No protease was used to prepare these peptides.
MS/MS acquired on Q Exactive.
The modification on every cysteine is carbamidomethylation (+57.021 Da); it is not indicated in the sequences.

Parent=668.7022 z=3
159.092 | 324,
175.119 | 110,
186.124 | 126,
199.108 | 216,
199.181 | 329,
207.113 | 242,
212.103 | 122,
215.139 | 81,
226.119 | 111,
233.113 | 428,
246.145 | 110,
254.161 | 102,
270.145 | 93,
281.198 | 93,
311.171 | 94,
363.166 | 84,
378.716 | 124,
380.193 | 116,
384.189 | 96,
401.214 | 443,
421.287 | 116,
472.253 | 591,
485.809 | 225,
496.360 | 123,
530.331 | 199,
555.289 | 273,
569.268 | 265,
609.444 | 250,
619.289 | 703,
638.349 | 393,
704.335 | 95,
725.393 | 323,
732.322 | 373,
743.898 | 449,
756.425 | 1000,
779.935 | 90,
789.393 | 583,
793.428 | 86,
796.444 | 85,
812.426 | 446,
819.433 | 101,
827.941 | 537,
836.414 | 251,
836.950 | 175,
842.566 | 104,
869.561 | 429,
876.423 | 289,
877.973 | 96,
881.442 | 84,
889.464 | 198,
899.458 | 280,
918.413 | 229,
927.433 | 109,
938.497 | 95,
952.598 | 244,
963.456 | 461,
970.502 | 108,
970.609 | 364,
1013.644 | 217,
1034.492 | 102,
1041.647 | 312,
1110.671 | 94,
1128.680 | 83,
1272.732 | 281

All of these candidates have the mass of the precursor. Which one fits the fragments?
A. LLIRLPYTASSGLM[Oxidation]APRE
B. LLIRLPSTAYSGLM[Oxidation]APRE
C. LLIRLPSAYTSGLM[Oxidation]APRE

LLIRLPYTASSGLM[Oxidation]APRE (A). The number of matched b and y ions is 16 for A, 10 for B and 10 for C.

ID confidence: 0.99
Fragment ions: 199.181 a2; 254.161 int PR; 384.189 y3-NH3; 401.214 y3; 472.253 y4; 485.809 b8²⁺; 496.360 b4; 555.289 y5-CH4SO; 609.444 b5; 619.289 y5; 725.393 y7-CH4SO; 789.393 y7; 812.426 y8-CH4SO; 869.561 b7; 876.423 y8; 889.464 y16²⁺; 899.458 y9-CH4SO; 952.598 b8-H2O; 963.456 y9; 970.609 b8; 1034.492 y10; 1041.647 b9; 1110.671 b10-H2O; 1128.680 b10; 1272.732 b12